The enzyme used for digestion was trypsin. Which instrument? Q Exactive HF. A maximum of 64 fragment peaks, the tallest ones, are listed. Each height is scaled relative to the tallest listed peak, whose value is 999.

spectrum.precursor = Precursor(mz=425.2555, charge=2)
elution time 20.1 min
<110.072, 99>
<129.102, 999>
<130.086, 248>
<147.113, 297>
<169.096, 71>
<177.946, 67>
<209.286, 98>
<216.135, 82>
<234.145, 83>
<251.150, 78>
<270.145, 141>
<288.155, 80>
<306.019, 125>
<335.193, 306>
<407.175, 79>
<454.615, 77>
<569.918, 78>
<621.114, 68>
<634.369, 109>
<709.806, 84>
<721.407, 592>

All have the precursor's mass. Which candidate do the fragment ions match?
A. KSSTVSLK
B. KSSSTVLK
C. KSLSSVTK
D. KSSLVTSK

Option D, KSSLVTSK.

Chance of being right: 0.99
Peak labels: 147.11 y(1)+ +K; 234.15 y(2)+ +S; 335.19 y(3)+ +T; 634.37 y(6)+ +SLV; 721.41 y(7)+ +S; 216.14 b(2)+ +KS; 129.10 y(1)-H2O+; 130.09 y(1)-NH3+; 270.15 internal SSL-H2O; 288.16 internal SSL